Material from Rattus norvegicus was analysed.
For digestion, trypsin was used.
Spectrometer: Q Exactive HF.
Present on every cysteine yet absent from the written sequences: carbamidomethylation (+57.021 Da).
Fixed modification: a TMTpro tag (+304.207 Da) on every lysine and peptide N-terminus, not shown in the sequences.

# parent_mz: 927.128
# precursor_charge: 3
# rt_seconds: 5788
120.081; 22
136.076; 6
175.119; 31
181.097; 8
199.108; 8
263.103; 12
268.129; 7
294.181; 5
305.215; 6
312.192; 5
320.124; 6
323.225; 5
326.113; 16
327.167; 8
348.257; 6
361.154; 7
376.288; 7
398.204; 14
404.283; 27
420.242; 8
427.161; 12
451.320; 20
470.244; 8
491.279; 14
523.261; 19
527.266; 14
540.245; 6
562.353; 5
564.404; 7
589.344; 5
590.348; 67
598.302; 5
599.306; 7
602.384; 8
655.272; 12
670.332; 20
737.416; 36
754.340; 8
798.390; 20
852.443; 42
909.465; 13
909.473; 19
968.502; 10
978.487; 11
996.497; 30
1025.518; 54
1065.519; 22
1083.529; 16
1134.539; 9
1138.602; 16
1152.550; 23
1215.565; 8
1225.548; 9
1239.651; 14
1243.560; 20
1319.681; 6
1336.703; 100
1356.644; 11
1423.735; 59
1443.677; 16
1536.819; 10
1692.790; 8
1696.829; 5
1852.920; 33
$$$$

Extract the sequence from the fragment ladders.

Since the precursor at m/z 927.128 has charge 3+, its neutral mass is 2778.362 Da.

y ladder as read from the C-terminus, with water plus a proton (19.018) as the base:
y1 175.119: +156.101 = R
y(n) 523.261: +348.142 = a stretch of undetermined residues
y(n) 670.332: +147.071 = F
y(n) 798.390: +128.058 = Q
y(n) 1025.518: +227.128 = a gap that fits A + R, or L/I + N, or Q + V (order open)
y(n) 1138.602: +113.084 = L/I
y(n) 1239.651: +101.049 = T
y(n) 1336.703: +97.052 = P
y(n) 1423.735: +87.032 = S
y(n) 1536.819: +113.084 = L/I
Step from the final y ion to the whole peptide (MH+): 1242.55 = a stretch of undetermined residues

b ions in order from the N-terminus, measured from a proton (1.007):
b1 420.242: +419.235 = D with the terminal +304.21
b2 491.279: +71.037 = A
b3 590.348: +99.069 = V
b4 737.416: +147.068 = F
b5 852.443: +115.027 = D
b6 909.465: +57.022 = G
b7 996.497: +87.032 = S
b8 1083.529: +87.032 = S
b9 1243.560: +160.031 = C(+57.02)
b10 1356.644: +113.084 = L/I
b11 1443.677: +87.033 = S

Result: DAVFDGSSCLSPTL[gap 227.128]QF[gap 348.142]R, incomplete where a mass is shown. Any L could be I.

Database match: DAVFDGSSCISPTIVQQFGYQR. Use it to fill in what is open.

- VQ: calculated 227.127, observed 227.128
- GYQ: calculated 348.143, observed 348.142
Peptide mass: 2778.361 Da (calculated).

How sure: very strong
Interpreted peaks:
1336.703	y(11)
590.348	b(3)
1423.735	y(12)
1025.518	y(8)
852.443	b(5)
737.416	b(4)
175.119	y(1)
996.497	b(7)
1065.519	b(8)-H2O
120.081	immonium F
670.332	y(5)
798.390	y(6)
1243.560	b(9)
523.261	y(4)
1138.602	y(9)
1443.677	b(11)
1083.529	b(8)
491.279	b(2)
1239.651	y(10)
909.465	b(6)
263.103	internal FD
978.487	b(7)-H2O
1356.644	b(10)
1536.819	y(13)
968.502	a(7)
1225.548	b(9)-H2O
181.097	internal PT-H2O
199.108	internal PT
420.242	b(1)
1215.565	a(9)
361.154	internal SCI
305.215	tag ion
1319.681	y(11)-NH3
320.124	internal FDG
136.076	immonium Y
312.192	internal PTI
294.181	internal PTI-H2O
562.353	a(3)